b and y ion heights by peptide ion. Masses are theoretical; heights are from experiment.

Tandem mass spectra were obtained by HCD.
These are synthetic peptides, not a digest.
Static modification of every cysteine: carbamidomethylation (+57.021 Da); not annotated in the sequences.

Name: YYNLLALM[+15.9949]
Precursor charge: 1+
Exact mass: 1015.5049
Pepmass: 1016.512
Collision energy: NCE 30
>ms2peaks
166.053|290 (y1)
279.137|340 (y2)
327.134|310 (b2)
350.174|120 (y3)
441.177|1000 (b3)
463.258|170 (y4)
554.261|400 (b4)
667.345|90 (b5)
738.382|150 (b6)
851.466|60 (b7)
$$$$

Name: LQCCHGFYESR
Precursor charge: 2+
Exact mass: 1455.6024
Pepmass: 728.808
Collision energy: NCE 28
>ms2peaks
175.119|110 (y1)
242.150|440 (b2)
262.151|520 (y2)
391.194|120 (y3)
402.181|180 (b3)
448.206|90 (y7(2+))
528.222|50 (y8(2+))
554.257|190 (y4)
562.211|40 (b4)
608.237|1000 (y9(2+))
672.266|320 (y10(2+))
699.270|190 (b5)
701.325|140 (y5)
756.292|90 (b6)
758.347|730 (y6)
895.406|430 (y7)
903.360|130 (b7)
1055.436|340 (y8)
1066.423|100 (b8)
1195.466|250 (b9)
1215.467|770 (y9)
1282.498|20 (b10)
$$$$

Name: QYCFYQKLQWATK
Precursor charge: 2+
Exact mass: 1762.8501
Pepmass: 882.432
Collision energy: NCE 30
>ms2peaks
147.113|357 (y1)
248.160|1000 (y2)
292.129|357 (b2)
319.198|643 (y3)
452.160|428 (b3)
505.277|750 (y4)
599.228|107 (b4)
633.336|464 (y5)
736.871|1000 (y11(2+))
746.420|607 (y6)
762.292|71 (b5)
809.380|71 (b12(2+))
818.403|571 (y12(2+))
1002.573|500 (y8)
1131.529|179 (b8)
1165.636|857 (y9)
1259.588|250 (b9)
1312.705|607 (y10)
1472.735|607 (y11)
$$$$

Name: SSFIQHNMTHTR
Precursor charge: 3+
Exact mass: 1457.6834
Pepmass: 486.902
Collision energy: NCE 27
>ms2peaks
175.071|220 (b2)
175.119|50 (y1)
207.116|80 (y3(2+))
257.640|10 (y4(2+))
276.167|60 (y2)
322.140|90 (b3)
380.182|50 (y6(2+))
413.226|120 (y3)
435.224|60 (b4)
448.711|400 (y7(2+))
512.741|240 (y8(2+))
514.273|160 (y4)
569.283|590 (y9(2+))
642.817|1000 (y10(2+))
645.314|90 (y5)
686.333|280 (y11(2+))
759.357|160 (y6)
896.416|160 (y7)
1024.474|50 (y8)
$$$$